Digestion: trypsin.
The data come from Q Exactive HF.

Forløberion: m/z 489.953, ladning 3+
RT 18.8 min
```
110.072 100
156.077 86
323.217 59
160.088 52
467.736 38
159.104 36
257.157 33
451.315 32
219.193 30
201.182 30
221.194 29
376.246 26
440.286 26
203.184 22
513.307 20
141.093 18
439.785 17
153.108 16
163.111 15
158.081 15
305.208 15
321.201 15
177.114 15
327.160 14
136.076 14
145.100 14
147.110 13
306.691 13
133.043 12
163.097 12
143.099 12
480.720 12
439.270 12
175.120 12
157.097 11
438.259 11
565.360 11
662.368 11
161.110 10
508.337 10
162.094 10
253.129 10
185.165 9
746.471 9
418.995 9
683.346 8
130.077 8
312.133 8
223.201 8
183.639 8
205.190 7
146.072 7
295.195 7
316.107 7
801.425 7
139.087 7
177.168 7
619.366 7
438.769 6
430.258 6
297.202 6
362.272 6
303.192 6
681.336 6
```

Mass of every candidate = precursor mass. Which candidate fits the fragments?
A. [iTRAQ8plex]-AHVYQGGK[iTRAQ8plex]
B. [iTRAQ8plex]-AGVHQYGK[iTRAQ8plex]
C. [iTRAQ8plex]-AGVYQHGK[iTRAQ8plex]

Chosen: A ([iTRAQ8plex]-AHVYQGGK[iTRAQ8plex]). Matches among the b and y ions: 7 for A, 3 for B and 3 for C.

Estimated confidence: almost certain, 98%
Peaks accounted for:
y1+ 451.315
y2+ 508.337
y3+ 565.360
b1+ 376.246
b2+ 513.307
b2++ 257.157
b3++ 306.691
Imm-H 110.072
Imm-Y 136.076